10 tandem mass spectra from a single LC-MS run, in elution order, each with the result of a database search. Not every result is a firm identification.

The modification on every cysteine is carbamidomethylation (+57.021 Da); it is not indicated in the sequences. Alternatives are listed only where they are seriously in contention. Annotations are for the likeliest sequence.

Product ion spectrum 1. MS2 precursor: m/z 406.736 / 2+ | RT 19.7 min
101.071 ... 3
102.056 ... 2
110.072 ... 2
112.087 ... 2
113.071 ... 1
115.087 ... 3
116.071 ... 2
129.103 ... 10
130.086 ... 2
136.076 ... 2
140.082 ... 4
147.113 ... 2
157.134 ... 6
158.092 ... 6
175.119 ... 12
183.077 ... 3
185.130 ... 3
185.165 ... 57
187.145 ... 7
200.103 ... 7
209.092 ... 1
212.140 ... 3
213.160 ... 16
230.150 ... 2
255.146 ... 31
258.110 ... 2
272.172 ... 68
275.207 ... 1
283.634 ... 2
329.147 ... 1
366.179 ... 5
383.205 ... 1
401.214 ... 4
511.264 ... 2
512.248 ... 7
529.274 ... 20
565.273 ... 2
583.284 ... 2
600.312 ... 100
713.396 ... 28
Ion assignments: y1+ +R (175.119), y2+ +P (272.172), y3+ +E (401.214), y4+ +Q (529.274), y5+ +A (600.312), y6+ +L (713.396), b2+ +VL (213.160), y1-NH3+ (158.092), y2-NH3+ (255.146), y3-H2O+ (383.205), y4-H2O+ (511.264), y4-NH3+ (512.248), y5-NH3+ (583.284), a2+ (185.165), LA-CO internal (157.134), LA internal (185.130), AQ internal (200.103), QE internal (258.110), AQE internal (329.147), immonium Q (101.071), immonium E (102.056), immonium R-NH3 (112.087)
Candidates: {"VLAQEPR": "firm, 99%"}

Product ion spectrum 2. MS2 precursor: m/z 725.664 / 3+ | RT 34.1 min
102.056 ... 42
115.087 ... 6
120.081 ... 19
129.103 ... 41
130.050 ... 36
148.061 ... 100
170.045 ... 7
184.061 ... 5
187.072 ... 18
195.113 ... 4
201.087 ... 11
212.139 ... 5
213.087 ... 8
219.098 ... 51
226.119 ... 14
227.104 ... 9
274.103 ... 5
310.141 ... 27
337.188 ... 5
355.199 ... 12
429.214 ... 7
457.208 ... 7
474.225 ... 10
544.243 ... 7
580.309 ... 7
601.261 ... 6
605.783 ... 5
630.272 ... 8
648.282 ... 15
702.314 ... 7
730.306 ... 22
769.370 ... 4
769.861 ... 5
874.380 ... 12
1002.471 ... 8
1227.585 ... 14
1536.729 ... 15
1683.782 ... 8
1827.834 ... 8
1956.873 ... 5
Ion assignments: y1+ +E (148.061), y2+ +A (219.098), b4+ (474.225), b6+ +SS (648.282), b8+ +PE (874.380), b9+ +K (1002.471), b11+ +PQ (1227.585), b14+ +PPD (1536.729), b15+ +F (1683.782), b17+ +SG (1827.834), b18+ +E (1956.873), y1-H2O+ (130.050), y2-H2O+ (201.087), b2-H2O+ (212.139), b6-H2O+ (630.272), b11-NH3++ (605.783), GE internal (187.072), PP internal (195.113), PD internal (213.087), PQ internal (226.119), PE internal (227.104), SGE internal (274.103), PPD internal (310.141), PEK-H2O internal (337.188), PEK internal (355.199), PPDF internal (457.208), PPDFS internal (544.243), PEKPQ internal (580.309), PPDFSG internal (601.261), immonium E (102.056), immonium F (120.081)
Candidates: {"KTEDSSPEKPQPPDFSGEAE": "firm, 99%"}

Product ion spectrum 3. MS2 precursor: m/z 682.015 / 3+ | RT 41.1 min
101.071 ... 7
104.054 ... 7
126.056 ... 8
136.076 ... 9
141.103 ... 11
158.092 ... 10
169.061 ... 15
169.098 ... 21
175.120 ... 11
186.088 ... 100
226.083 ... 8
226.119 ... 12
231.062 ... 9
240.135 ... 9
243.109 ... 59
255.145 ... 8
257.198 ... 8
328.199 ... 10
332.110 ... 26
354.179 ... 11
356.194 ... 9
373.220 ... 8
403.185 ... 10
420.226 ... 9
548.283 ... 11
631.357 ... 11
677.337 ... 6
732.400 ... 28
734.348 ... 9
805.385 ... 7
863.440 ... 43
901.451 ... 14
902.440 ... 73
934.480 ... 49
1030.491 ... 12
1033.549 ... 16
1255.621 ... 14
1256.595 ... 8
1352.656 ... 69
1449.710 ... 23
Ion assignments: y1+ +R (175.120), y3+ +TP (373.220), y6+ +MTE (734.348), y7+ +A (805.385), y8+ +P (902.440), y9+ +Q (1030.491), y11+ +PQ (1255.621), y12+ +P (1352.656), y13+ +P (1449.710), y17++ (901.451), b2+ +NA (186.088), b3+ +G (243.109), b4+ +I (356.194), y2-NH3+ (255.145), b2-NH3+ (169.061), b3-NH3+ (226.083), a2+ (158.092), a4+ (328.199), PA-CO internal (141.103), PA internal (169.098), PQ internal (226.119), PAA internal (240.135), PQQ internal (354.179), PPPQ internal (420.226), PPPQQ internal (548.283), immonium Q (101.071), immonium M (104.054)
Candidates: {"NAGIPAAPPPQQPAMTETPR": "firm, 99%"}

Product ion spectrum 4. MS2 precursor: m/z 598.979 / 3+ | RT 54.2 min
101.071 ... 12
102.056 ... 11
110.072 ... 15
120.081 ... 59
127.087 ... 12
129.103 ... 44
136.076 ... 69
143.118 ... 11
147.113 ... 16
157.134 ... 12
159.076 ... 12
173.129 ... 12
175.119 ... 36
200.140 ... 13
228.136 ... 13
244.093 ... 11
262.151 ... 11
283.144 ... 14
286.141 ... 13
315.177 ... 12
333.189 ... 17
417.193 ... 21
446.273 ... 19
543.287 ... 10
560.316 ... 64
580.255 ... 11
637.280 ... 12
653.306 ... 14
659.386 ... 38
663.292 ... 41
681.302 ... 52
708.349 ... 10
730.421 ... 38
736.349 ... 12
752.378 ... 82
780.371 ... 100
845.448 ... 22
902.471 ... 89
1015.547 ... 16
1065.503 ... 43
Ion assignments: y1+ +R (175.119), y2+ +S (262.151), y3+ +A (333.189), y4+ +L (446.273), y5+ +N (560.316), y6+ +V (659.386), y7+ +A (730.421), y8+ +D (845.448), y9+ +G (902.471), y10+ +I (1015.547), b3+ +RME (417.193), b4+ +Y (580.255), b5+ +T (681.302), b6+ +V (780.371), b9+ +IGD (1065.503), y3-H2O+ (315.177), y5-NH3+ (543.287), b5-H2O+ (663.292), a5+ (653.306), a6+ (752.378), AS internal (159.076), NL-CO internal (200.140), NL internal (228.136), GDA internal (244.093), IGD internal (286.141), immonium E (102.056), immonium Y (136.076)
Candidates: {"RMEYTVIGDAVNLASR": "firm, 99%"}

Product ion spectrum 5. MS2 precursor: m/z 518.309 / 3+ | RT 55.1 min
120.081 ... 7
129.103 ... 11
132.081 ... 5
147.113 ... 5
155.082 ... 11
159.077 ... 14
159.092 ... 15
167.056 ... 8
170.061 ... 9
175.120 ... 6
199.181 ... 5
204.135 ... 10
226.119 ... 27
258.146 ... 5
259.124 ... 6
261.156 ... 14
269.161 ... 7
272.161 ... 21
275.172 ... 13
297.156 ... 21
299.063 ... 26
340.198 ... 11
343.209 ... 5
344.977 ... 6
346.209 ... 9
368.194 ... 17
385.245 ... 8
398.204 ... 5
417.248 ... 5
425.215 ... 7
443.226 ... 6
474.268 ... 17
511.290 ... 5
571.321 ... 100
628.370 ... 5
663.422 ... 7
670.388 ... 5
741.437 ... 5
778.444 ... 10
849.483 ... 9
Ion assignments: y1+ +K (147.113), y2+ +G (204.135), y3+ +A (275.172), y4+ +A (346.209), y5+ +A (417.248), y6+ +G (474.268), y7+ +P (571.321), y8+ +V (670.388), b2+ +SA (159.077), b3+ +L (272.161), b4+ +L (385.245), b7+ +VSG (628.370), y1-H2O+ (129.103), y3-NH3+ (258.146), PG internal (155.082), PGA internal (226.119), PGAA internal (297.156), PGAAA internal (368.194), PGAAAG internal (425.215)
Candidates: {"SALLVSGIAAVPGAAAGK": "firm, 99%"}

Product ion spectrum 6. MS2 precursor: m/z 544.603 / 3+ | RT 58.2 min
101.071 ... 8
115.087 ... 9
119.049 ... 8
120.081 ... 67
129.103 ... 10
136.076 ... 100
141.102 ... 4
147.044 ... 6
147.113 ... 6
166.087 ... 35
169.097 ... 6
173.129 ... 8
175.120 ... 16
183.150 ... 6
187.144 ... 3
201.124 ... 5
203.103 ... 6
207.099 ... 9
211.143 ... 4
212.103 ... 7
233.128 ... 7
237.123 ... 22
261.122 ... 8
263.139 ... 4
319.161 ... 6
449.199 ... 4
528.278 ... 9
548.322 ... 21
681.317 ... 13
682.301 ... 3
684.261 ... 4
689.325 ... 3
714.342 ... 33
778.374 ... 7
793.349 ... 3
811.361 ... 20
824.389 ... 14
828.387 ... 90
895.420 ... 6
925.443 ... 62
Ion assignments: y1+ +R (175.120), y4+ +PLY (548.322), a2+ (237.123), immonium Q (101.071), immonium F (120.081), immonium Y (136.076)
Candidates: {"TYIGFEGGQMPLYR": "tentative, 60%"}

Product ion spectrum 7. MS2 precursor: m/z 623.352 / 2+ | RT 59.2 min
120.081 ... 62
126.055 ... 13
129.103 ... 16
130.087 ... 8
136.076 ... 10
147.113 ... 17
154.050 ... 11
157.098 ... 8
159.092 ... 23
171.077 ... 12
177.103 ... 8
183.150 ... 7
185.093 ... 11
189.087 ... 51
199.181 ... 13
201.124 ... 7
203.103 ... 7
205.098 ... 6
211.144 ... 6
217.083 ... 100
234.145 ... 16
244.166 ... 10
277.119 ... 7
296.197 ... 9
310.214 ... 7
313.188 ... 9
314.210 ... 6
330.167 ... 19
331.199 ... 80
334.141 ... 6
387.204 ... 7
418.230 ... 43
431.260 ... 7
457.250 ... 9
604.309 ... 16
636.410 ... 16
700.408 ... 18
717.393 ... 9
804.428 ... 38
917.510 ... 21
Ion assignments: y1+ +K (147.113), y2+ +P (244.166), y6+ (700.408), y1-H2O+ (129.103), y1-NH3+ (130.087), y6-CH4SO+ (636.410), immonium F (120.081)
Candidates: {"LGFEVPLVM[+15.9949]PK": "good, 90%"}

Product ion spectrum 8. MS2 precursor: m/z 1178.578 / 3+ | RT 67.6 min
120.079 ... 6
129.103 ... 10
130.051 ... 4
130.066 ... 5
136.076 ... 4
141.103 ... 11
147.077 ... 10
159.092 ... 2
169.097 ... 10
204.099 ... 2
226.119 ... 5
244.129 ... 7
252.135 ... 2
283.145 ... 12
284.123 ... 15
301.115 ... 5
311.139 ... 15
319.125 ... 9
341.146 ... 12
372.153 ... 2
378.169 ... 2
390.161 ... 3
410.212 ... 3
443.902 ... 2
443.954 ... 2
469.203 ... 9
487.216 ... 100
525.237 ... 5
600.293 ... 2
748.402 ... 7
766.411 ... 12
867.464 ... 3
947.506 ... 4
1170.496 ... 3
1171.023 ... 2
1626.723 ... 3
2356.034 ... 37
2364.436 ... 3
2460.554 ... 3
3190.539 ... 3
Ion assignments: y1+ +Q (147.077), y2+ +G (204.099), y3+ +D (319.125), y4+ +A (390.161), y5+ +P (487.216), y6+ +I (600.293), b2+ +FY (311.139), b3+ +V (410.212), b4+ +D (525.237), b6+ +KI (766.411), b7+ +T (867.464), y1-NH3+ (130.051), y3-H2O+ (301.115), y4-H2O+ (372.153), y5-H2O+ (469.203), b6-H2O+ (748.402), b8-NH3+ (947.506), a2+ (283.145), PA-CO internal (141.103), PA internal (169.097), DK internal (244.129), PAD internal (284.123), NEP internal (341.146), YVD internal (378.169), immonium F (120.079), immonium Y (136.076), immonium W (159.092)
Candidates: {"FYVDKITPASDIEVIDREGNEPATWSIPADGQ": "good, 90%"}

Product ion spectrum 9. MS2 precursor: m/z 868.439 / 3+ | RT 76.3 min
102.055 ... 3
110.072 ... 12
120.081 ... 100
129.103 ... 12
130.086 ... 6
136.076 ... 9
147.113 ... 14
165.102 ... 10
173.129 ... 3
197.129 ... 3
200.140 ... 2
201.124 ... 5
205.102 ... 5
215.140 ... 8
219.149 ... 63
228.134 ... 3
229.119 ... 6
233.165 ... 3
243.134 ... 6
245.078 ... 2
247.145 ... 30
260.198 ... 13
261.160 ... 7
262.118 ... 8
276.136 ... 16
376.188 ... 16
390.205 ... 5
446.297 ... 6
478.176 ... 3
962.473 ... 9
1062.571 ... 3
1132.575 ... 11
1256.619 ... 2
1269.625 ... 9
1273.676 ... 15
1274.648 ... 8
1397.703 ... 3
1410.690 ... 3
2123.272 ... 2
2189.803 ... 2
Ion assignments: y1+ +K (147.113), y2+ +L (260.198), y4+ +SV (446.297), y10+ (962.473), y12+ +GI (1132.575), y13+ +H (1269.625), y14+ +Q (1397.703), b2+ +FV (247.145), b3+ +E (376.188), y1-H2O+ (129.103), y1-NH3+ (130.086), y4-NH3++ (215.140), a2+ (219.149), NL-CO internal (200.140), VE-CO internal (201.124), NL internal (228.134), VE internal (229.119), LF-CO internal (233.165), EL internal (243.134), DE internal (245.078), LF internal (261.160), FN internal (262.118), ELF internal (390.205), immonium E (102.055), immonium H (110.072), immonium F (120.081)
Candidates: {"FVELFNLDEVQHGIGAASDDSVLK": "good, 90%"}

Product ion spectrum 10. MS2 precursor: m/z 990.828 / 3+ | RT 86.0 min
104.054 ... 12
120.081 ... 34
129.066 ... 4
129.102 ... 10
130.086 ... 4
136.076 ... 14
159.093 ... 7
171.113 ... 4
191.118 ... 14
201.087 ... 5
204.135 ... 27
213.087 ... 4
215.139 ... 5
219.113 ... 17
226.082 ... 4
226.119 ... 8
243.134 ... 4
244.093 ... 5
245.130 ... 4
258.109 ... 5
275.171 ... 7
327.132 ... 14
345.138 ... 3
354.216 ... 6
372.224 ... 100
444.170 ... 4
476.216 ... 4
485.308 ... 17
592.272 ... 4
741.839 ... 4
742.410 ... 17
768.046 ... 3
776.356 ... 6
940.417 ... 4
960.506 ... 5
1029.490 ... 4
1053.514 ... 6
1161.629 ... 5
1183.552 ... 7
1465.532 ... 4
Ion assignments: y2+ +GK (204.135), y3+ +A (275.171), y4+ +P (372.224), y5+ +L (485.308), y8+ +GAE (742.410), b2+ +AF (219.113), b7+ (776.356), b10+ +YLM (1183.552), b10++ (592.272), y1-H2O+ (129.102), y1-NH3+ (130.086), y4-H2O+ (354.216), a2+ (191.118), GA internal (129.066), AV internal (171.113), EA internal (201.087), TL internal (215.139), NE-H2O internal (226.082), PAG internal (226.119), EL internal (243.134), NE internal (244.093), LM internal (245.130), GAE internal (258.109), NET-H2O internal (327.132), NET internal (345.138), immonium M (104.054), immonium F (120.081), immonium Y (136.076)
Candidates: {"AFEANKDYLMNETLAVEAAFGAELPAGK": "good, 90%"}

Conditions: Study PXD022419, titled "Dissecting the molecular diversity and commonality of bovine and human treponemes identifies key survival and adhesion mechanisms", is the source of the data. Recorded for this sample: material: cell pellet. The protease used was trypsin. MS used: Q Exactive.